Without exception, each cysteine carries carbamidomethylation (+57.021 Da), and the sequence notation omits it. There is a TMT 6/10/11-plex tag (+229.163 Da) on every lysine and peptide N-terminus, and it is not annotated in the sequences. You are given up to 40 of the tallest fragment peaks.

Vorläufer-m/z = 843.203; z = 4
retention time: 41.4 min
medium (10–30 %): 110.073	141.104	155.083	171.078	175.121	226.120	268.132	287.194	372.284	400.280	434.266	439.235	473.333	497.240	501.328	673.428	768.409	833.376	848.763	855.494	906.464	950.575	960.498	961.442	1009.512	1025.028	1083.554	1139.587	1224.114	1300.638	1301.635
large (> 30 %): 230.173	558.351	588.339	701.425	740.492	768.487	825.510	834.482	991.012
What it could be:
* GLTGPIGPP[Oxidation]GP[Oxidation]AGAP[Oxidation]GDKGEAGPSGPP[Oxidation]GPTGAR (unlikely, 15%)
* GLTGPIGP[Oxidation]P[Oxidation]GPAGAP[Oxidation]GDKGEAGPSGPP[Oxidation]GPTGAR (unlikely, 10%)
* none of these (likely, 75%)
Same sequence; the site is what is uncertain.
Ion assignments (top candidate): y1 at 175.121 | int(AGP) at 226.120 | cleaved tag at 230.173 | int(GPP[Oxidation]) at 268.132 | b1 at 287.194 | a2 at 372.284 | b2 at 400.280 | a3 at 473.333 | int(P[Oxidation]GPTGA) at 497.240 | b3 at 501.328 | b4 at 558.351 | a6 at 740.492 | y8 at 768.409 | b6 at 768.487 | b7 at 825.510 | y11 at 1009.512 | y23(2+) at 1139.587

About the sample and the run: Experimental condition: organism: Mus musculus; material: skin; treatment: vehicle (propylene glycol, ethanol, water); time: 1 week; fraction: 4. The peptides come from proteins digested with trypsin. Mass spectrometer Q Exactive, fragmentation HCD.